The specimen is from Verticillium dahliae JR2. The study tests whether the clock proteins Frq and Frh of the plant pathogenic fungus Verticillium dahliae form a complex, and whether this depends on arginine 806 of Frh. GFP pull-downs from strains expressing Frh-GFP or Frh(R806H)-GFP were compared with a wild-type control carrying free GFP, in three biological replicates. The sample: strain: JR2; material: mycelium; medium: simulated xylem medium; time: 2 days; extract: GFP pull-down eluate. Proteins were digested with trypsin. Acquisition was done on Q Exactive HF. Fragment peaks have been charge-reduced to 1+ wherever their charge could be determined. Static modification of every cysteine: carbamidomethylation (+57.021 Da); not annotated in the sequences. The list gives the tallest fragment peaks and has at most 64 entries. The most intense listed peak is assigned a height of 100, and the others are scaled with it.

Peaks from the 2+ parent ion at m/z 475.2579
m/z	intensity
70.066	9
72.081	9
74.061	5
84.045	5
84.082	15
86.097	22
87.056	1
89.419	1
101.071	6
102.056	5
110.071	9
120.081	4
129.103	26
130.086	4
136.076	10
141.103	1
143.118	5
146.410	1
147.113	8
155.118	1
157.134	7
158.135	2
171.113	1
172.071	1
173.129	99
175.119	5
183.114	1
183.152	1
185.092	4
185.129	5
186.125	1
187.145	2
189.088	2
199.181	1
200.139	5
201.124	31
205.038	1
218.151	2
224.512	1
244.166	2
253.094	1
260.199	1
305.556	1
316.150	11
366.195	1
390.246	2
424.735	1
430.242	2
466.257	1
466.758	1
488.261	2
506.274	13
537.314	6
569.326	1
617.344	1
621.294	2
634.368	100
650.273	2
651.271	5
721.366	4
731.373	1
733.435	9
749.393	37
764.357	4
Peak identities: 147.113 -> y1 +K | 390.246 -> y3 +SR | 537.314 -> y4 +F | 634.368 -> y5 +P | 749.393 -> y6 +D | 424.735 -> y7^2 +V | 201.124 -> b2 +TV | 316.150 -> b3 +D | 129.103 -> y1-H2O | 130.086 -> y1-NH3 | 617.344 -> y5-NH3 | 366.195 -> y6-H2O^2 | 183.114 -> b2-H2O | 74.061 -> a1 | 173.129 -> a2 | 466.257 -> precursor-H2O^2 | 488.261 -> internal PFSR | 70.066 -> imm(P) | 72.081 -> imm(V) | 84.082 -> imm(K-NH3) | 120.081 -> imm(F) | 466.758 -> precursor-H2O^2 M+1
Best match: TVDPFSRK (confidence 0.99)
Modified residues: none
Precursor error: -1.7 ppm
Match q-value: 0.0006
Order taken from the database: S6-R7